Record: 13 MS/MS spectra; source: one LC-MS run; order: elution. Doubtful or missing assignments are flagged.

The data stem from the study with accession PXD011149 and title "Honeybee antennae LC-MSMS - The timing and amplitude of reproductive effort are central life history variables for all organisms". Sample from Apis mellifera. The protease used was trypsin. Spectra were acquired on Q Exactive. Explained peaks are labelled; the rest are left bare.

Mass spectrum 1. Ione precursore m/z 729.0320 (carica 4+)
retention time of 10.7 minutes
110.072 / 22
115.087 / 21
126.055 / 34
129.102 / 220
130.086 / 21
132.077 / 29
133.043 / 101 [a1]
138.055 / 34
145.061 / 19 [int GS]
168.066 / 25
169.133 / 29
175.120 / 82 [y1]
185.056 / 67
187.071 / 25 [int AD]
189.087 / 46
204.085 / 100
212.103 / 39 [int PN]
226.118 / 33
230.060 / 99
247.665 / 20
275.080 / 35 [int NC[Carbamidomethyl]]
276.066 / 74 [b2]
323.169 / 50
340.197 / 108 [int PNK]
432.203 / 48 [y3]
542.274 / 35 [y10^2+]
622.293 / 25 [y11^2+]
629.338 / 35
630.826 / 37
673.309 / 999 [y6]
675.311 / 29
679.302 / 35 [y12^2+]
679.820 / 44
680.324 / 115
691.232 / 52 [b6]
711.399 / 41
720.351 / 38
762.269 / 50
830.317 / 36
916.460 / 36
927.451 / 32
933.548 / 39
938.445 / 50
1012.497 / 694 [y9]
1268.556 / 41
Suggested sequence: C[Carbamidomethyl]DGDKDC[Carbamidomethyl]ADGSDEENC[Carbamidomethyl]APNKPGSPC[Carbamidomethyl]R as its M+2 isotope
ID confidence: 0.90
Molecular formula: C109H171N37O49S4 | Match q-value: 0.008 | Protein match: Basement membrane-specific heparan sulfate proteoglycan core protein isoform X32 (LOC409722, A0A7M7MMJ1) | Observed mass: 2912.099 Da (M+2 peak)

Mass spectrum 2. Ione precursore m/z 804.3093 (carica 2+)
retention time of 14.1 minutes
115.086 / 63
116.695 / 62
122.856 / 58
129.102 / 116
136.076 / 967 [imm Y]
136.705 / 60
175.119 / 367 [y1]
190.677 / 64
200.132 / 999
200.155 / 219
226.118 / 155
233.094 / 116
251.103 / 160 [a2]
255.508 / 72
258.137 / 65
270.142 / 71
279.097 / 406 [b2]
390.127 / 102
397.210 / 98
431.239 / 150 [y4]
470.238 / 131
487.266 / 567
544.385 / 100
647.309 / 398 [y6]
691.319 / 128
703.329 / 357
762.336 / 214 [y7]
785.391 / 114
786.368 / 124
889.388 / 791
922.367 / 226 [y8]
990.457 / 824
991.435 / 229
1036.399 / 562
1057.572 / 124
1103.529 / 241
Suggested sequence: YDYENC[Carbamidomethyl]DSEAANR as its M+1 isotope
ID confidence: 0.99
Molecular formula: C64H91N19O28S | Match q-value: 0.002 | Protein match: phosphoglucomutase (alpha-D-glucose-1,6-bisphosphate-dependent) (411897, A0A7M7TF99) | Observed mass: 1606.604 Da (M+1 peak)

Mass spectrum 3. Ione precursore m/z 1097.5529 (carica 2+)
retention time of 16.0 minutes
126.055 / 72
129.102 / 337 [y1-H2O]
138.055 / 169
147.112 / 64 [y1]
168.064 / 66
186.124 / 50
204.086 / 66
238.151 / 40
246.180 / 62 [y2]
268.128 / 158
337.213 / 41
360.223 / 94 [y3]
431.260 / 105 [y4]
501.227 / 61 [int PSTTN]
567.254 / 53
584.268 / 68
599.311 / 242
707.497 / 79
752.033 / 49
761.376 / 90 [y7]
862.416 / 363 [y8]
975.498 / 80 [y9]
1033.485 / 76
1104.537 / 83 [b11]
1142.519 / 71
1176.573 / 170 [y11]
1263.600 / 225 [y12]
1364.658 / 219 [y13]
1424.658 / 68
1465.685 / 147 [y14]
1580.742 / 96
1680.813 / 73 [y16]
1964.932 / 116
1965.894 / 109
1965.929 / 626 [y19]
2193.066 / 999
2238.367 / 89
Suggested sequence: KVPSTTNTTSSNITSNEANVK as its M+1 isotope
ID confidence: 0.99
Molecular formula: C89H153N27O37 | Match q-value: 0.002 | Protein match: dynamin GTPase (411472, A0A7M7GYX9) | Observed mass: 2193.091 Da (M+1 peak)

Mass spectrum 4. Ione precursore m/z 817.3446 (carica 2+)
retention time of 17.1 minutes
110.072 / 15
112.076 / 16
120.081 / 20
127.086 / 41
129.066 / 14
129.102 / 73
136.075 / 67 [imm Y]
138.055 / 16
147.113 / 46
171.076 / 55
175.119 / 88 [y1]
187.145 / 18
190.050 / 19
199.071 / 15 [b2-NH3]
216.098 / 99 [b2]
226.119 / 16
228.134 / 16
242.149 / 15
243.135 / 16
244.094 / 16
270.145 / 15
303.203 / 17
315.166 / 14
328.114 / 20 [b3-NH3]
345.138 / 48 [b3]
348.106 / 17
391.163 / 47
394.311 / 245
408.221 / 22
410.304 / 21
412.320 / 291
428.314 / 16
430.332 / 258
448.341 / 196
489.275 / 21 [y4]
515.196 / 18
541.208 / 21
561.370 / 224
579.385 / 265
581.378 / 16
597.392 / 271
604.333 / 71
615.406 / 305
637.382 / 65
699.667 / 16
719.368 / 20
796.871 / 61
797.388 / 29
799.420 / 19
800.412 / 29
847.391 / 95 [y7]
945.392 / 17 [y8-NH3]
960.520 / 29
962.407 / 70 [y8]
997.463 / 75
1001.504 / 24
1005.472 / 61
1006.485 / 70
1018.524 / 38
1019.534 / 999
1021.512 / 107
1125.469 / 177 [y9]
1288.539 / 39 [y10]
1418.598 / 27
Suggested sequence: TNEYYDNEDNTVR as its M+1 isotope
ID confidence: 0.90
Molecular formula: C67H97N19O29 | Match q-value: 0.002 | Protein match: Mucin-19 (LOC102653655, A0A7M7IM09) | Observed mass: 1632.675 Da (M+1 peak)

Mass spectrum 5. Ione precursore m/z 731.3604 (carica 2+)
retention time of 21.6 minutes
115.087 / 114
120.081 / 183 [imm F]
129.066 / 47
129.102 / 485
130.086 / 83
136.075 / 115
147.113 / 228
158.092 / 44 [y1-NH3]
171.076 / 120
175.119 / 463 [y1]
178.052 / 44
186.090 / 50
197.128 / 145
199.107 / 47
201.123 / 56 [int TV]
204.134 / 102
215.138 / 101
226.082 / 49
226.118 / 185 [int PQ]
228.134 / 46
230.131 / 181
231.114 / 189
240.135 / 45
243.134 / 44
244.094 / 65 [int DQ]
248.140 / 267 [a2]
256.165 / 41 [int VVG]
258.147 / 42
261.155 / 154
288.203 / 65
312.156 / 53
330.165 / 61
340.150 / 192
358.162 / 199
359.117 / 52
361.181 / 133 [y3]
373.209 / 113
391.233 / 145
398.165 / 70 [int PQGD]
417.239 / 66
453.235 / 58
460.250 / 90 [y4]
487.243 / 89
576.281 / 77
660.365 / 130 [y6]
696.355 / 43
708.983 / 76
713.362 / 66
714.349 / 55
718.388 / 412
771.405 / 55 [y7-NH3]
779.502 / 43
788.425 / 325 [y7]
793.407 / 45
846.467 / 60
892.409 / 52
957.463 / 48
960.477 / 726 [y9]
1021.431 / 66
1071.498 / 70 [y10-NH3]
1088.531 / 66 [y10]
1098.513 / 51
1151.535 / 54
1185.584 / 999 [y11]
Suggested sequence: QFPQGDQTVVGER as its M+1 isotope
ID confidence: 0.99
Molecular formula: C62H97N19O22 | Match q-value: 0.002 | Protein match: Multidrug resistance-associated protein 4 (LOC551061, A0A7M7GZ64) | Observed mass: 1460.706 Da (M+1 peak)

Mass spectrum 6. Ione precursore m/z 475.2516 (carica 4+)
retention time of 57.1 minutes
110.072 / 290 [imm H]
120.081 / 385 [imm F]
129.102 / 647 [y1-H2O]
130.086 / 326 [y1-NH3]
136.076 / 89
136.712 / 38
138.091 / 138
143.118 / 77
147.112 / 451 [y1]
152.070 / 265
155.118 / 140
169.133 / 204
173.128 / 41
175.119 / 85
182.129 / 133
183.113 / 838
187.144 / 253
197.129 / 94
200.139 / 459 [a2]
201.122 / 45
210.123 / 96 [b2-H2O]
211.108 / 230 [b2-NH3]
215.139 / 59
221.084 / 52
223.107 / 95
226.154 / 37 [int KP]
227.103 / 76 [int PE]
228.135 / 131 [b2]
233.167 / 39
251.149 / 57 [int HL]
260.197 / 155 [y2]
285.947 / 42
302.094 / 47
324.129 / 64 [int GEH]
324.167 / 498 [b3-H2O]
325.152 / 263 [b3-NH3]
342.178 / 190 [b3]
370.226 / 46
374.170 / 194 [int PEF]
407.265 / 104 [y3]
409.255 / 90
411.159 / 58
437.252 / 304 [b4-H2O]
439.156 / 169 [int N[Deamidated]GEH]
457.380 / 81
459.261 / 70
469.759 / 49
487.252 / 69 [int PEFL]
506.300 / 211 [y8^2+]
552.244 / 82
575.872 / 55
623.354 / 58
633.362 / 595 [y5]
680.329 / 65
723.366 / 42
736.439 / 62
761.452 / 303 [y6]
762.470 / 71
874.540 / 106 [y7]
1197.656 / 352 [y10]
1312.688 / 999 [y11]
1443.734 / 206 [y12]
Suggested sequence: QVNLMN[Deamidated]GEHLKPEFLK
ID confidence: 0.90
Molecular formula: C85H136N22O25S | Error: +0.3 ppm | Protein match: Glutathione S-transferase D1 isoform X1 (409490, A0A7M7GUY7) | Observed mass: 1896.977 Da

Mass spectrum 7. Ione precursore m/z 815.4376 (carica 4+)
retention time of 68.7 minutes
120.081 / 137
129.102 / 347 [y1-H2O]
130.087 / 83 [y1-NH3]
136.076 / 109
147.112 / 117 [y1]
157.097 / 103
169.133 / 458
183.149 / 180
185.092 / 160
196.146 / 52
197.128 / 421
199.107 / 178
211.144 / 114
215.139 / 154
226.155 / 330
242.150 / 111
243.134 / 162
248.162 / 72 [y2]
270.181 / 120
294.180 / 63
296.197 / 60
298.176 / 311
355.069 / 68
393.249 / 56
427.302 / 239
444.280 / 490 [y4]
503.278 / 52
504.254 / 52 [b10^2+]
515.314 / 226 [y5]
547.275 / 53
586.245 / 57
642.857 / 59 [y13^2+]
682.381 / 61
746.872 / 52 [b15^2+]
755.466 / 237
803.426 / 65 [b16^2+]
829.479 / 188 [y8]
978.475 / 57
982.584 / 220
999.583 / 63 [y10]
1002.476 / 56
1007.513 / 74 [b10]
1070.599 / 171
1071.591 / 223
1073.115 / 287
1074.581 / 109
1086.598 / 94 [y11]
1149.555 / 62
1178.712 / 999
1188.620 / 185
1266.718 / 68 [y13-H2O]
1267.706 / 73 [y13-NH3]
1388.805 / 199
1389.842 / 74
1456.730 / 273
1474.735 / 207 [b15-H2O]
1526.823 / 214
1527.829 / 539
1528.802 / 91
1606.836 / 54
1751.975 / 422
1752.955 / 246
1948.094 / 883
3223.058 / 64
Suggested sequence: GGGTWKPHVSPISSTLPSPSPTSGLSNIAPVTK as its M+1 isotope
ID confidence: 0.90
Molecular formula: C145H233N39O46 | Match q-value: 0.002 | Protein match: Titin isoform X1 (LOC410204, A0A7M7MPJ3) | Observed mass: 3257.721 Da (M+1 peak)

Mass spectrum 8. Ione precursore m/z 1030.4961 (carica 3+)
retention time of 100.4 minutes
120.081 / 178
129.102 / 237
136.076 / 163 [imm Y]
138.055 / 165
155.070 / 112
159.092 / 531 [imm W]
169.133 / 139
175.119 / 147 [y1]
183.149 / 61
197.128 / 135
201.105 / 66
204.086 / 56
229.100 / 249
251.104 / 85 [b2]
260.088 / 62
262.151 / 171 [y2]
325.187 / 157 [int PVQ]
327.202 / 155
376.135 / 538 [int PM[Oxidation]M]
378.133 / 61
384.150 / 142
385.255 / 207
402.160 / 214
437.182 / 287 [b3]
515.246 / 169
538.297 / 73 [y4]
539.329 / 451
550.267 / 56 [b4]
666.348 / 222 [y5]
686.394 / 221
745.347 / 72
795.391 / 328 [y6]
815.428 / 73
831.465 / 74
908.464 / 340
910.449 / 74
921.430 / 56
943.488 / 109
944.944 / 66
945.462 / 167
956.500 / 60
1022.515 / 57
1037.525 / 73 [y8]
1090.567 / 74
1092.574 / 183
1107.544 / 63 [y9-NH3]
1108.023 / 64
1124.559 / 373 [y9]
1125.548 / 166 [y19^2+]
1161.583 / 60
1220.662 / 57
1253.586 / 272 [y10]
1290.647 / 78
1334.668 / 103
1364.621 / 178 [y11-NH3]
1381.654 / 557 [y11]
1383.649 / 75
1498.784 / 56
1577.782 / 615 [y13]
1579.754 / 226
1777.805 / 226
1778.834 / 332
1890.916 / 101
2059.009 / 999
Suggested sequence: SYWLSTTSPIPM[Oxidation]MPVQESEIEQYISR as its M+1 isotope
ID confidence: 0.35
Lower-ranked matches: SYWLSTTSPIPMM[Oxidation]PVQESEIEQYISR as its M+1 isotope (0.30); SYWLSTTSPIP[Oxidation]MMPVQESEIEQYISR as its M+1 isotope (0.15); SYWLSTTSP[Oxidation]IPMMPVQESEIEQYISR as its M+1 isotope (0.15)
Too few site-determining ions to place the modification firmly.
Protein match: Collagen alpha-1(IV) chain (LOC408552, A0A7M7R5C5) | Observed mass: 3088.466 Da (M+1 peak)

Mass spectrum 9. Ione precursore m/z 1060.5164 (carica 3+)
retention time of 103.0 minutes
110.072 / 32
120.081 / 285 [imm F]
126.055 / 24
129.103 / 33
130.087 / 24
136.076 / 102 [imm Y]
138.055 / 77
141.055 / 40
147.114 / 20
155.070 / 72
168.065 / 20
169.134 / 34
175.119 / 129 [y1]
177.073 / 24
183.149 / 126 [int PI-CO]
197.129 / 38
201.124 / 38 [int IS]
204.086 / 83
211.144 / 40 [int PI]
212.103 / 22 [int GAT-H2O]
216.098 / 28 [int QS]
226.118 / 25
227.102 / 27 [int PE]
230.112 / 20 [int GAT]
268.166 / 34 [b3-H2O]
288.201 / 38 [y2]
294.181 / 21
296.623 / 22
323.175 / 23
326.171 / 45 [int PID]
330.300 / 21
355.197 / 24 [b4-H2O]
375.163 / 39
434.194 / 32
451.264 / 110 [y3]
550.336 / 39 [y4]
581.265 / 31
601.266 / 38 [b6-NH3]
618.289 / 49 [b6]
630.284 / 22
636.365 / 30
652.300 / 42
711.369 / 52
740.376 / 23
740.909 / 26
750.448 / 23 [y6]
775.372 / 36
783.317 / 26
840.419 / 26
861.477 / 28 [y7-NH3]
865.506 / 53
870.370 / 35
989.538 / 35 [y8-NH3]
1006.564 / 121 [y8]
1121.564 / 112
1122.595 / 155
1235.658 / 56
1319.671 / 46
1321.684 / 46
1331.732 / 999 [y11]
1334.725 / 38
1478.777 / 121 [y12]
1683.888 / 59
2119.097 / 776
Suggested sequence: ATISNMC[Carbamidomethyl]PEYGATVGFFPIDQQSLVYLR as its M+2 isotope
ID confidence: 0.90
Molecular formula: C143H217N35O43S2 | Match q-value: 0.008 | Protein match: Cytoplasmic aconitate hydratase (409485, A0A7M7TF08) | Observed mass: 3178.527 Da (M+2 peak)

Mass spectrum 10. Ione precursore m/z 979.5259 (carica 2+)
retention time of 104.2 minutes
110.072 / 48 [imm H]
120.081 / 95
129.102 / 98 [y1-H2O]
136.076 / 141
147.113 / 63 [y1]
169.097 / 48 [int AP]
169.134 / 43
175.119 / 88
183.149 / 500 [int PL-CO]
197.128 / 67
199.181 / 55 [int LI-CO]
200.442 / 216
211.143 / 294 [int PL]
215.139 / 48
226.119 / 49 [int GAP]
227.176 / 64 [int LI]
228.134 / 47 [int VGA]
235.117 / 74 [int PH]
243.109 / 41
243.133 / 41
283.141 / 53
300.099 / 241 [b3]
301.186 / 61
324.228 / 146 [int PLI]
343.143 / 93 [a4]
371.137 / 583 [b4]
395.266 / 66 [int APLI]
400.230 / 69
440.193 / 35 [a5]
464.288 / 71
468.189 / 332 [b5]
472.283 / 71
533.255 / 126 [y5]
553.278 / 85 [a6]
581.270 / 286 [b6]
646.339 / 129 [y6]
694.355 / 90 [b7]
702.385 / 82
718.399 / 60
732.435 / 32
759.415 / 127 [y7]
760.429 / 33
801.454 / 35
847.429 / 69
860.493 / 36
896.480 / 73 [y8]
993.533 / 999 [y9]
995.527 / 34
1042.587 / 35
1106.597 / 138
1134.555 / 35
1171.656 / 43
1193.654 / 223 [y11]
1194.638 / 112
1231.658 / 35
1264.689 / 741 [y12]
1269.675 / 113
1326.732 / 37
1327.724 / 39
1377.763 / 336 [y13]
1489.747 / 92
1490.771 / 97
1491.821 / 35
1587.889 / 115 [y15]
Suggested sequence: C[Pyro-carbamidomethyl]VGAPLIASLPHLLGAEEK
ID confidence: 0.70
Observed mass: 1957.037 Da

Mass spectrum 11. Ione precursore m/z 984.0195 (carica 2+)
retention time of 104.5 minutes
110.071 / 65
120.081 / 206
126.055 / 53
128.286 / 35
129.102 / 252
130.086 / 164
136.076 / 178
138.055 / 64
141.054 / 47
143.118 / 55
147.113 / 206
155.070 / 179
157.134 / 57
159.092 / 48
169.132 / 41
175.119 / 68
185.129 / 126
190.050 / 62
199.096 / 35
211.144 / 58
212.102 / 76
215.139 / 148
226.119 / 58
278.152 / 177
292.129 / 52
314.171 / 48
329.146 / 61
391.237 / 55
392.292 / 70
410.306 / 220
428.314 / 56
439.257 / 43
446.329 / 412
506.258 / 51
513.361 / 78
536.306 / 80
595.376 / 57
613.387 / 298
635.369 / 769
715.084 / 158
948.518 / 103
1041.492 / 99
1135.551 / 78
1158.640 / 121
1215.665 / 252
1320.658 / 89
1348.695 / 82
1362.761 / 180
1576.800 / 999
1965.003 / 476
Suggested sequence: none found
Observed mass: 1966.024 Da

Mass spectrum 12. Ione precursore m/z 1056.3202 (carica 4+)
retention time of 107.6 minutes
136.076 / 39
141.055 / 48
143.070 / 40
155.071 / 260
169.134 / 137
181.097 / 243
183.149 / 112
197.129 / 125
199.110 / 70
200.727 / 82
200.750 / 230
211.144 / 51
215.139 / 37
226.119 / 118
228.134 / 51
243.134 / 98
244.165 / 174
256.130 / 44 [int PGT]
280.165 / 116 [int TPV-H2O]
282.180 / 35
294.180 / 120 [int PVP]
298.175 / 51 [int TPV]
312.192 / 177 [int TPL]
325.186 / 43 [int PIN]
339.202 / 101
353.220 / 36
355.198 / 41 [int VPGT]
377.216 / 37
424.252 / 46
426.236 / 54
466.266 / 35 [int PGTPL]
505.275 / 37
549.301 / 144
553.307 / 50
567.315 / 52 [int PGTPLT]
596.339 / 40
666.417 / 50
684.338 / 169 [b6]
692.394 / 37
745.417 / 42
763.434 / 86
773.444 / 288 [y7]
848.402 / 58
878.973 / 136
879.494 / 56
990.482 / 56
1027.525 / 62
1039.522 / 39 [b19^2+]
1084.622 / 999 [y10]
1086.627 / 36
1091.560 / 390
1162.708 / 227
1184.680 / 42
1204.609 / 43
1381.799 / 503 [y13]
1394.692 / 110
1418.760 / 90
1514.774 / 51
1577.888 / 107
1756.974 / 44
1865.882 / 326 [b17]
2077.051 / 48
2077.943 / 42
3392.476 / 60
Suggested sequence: MPINIDPGVHSSFNLDQLVPGTPLTPVPTVPTLPTISEVK as its M+1 isotope
ID confidence: 0.60
Observed mass: 4221.252 Da (M+1 peak)

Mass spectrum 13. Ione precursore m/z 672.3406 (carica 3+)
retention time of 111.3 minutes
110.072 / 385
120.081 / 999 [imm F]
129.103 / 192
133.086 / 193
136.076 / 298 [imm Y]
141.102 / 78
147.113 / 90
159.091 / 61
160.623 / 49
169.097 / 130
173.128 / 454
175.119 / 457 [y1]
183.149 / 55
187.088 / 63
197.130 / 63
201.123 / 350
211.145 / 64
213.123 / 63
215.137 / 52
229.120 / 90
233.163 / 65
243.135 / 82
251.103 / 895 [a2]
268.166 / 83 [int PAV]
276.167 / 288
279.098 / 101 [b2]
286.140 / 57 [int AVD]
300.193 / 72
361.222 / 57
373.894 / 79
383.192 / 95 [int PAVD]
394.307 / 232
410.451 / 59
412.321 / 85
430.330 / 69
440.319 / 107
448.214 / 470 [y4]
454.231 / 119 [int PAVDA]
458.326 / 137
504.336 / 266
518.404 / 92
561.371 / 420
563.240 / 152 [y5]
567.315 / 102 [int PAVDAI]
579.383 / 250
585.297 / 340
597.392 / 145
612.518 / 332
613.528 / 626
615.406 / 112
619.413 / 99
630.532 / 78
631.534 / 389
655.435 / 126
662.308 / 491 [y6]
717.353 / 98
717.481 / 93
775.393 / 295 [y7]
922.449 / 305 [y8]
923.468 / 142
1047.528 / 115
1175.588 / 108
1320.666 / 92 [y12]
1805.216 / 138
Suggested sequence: DYFPAVDAIVFLVDASDR as its M+2 isotope
ID confidence: 0.90
Molecular formula: C93H137N21O29 | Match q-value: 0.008 | Protein match: small monomeric GTPase (409613, A0A7M7GQI6) | Observed mass: 2014.000 Da (M+2 peak)